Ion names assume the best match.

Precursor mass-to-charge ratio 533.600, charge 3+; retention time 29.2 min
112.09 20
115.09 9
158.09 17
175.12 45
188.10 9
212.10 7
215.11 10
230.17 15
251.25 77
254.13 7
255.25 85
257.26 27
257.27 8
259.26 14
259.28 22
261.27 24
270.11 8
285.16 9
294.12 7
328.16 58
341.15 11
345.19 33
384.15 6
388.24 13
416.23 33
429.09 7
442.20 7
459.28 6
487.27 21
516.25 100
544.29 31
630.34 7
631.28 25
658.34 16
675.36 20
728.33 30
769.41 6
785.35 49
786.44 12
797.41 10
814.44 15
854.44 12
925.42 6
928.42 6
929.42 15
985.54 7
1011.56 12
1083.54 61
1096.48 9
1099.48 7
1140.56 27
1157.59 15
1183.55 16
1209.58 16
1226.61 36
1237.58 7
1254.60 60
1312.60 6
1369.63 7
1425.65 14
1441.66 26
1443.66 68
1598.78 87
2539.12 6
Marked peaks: 175.12 y1, 345.19 y3, 516.25 y5, 631.28 y6, 728.33 y7, 785.35 y8, 1183.55 y12, 1312.60 y13, 416.23 b2, 487.27 b3, 544.29 b4, 658.34 b5, 814.44 b6, 1083.54 b9, 1140.56 b10, 1254.60 b11, 158.09 y1-NH3, 215.11 y2-NH3, 328.16 y3-NH3, 442.20 y4-NH3, 797.41 b6-NH3, 854.44 b7-NH3, 1237.58 b11-NH3, 388.24 a2, 459.28 a3, 630.34 a5, 786.44 a6, 1226.61 a11, 1598.78 parent, 270.11 internal-GPD, 384.15 internal-PDGN, 112.09 imm R-NH3, 230.17 whole tag
Assignment: (+229.16)-GEAGNRGPDGNP(+15.99)GR (favoured, 75%)

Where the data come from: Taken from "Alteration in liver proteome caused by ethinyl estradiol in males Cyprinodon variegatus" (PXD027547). Species sampled: Cyprinodon variegatus. Experimental condition: run type: fraction series; material: liver; sex: male; TMT mix: 5 ethinyl estradiol 100 ng/L pools and 5 solvent control (DMSO) pools; time: 7 days exposure. Protease: trypsin. The data come from LTQ Orbitrap Elite.